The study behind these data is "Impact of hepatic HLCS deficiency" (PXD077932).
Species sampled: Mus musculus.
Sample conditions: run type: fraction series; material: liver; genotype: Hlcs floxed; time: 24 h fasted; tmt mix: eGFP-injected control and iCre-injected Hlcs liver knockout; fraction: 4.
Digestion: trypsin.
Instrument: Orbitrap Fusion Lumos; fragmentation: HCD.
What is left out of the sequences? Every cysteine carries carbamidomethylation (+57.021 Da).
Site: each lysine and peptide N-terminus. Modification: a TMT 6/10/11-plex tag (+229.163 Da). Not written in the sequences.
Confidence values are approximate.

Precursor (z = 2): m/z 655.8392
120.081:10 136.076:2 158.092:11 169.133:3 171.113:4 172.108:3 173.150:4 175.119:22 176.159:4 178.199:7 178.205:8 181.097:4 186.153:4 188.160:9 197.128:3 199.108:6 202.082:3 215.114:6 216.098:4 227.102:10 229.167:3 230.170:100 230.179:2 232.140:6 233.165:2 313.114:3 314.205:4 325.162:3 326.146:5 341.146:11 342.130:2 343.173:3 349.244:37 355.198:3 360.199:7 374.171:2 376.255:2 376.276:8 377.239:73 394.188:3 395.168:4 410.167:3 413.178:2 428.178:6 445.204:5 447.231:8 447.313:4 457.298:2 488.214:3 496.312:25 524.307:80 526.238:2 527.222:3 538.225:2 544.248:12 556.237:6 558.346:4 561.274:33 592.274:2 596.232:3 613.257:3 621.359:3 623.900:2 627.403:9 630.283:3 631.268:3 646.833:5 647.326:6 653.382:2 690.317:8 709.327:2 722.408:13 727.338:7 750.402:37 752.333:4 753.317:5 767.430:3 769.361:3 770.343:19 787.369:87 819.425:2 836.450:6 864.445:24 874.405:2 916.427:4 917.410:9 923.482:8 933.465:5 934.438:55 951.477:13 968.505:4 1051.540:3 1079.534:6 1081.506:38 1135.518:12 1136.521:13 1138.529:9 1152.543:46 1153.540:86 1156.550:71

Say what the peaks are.
175.119 y(1) +R
232.140 y(2) +G
360.199 y(3) +Q
447.231 y(4) +S
561.274 y(5) +N
690.317 y(6) +E
787.369 y(7) +P
394.188 y(7) 2+
934.438 y(8) +F
377.239 b(1) +F
524.307 b(2) +F
621.359 b(3) +P
750.402 b(4) +E
864.445 b(5) +N
951.477 b(6) +S
1079.534 b(7) +Q
158.092 y(1)-NH3
215.114 y(2)-NH3
343.173 y(3)-NH3
544.248 y(5)-NH3
769.361 y(7)-H2O
770.343 y(7)-NH3
916.427 y(8)-H2O
917.410 y(8)-NH3
933.465 b(6)-H2O
349.244 a(1)
496.312 a(2)
722.408 a(4)
836.450 a(5)
923.482 a(6)
1051.540 a(7)
646.833 p-H2O 2+
647.326 p-NH3 2+
199.108 internal PE-CO
202.082 internal NS
216.098 internal SQ
227.102 internal PE
341.146 internal PEN
374.171 internal FPE
428.178 internal PENS
488.214 internal FPEN
556.237 internal PENSQ
613.257 internal PENSQG
120.081 immonium F
230.170 cleaved tag

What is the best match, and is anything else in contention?
FFPENSQGR
Reliability: confident, 99%

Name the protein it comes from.
Cytochrome P450 4V2 (Cyp4v2, Q9DBW0), residues 444 to 452 (not unique: other genes encoding it, 2).

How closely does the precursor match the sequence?
A theoretical m/z of 655.8382 puts the error at +1.6 ppm.

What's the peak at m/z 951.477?
m/z 951.477 is due to b(6), that is, the first 6 residues (FFPENS), charge 1+.

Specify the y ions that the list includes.
y1, y2, y3, y4, y5, y6, y7 and y8.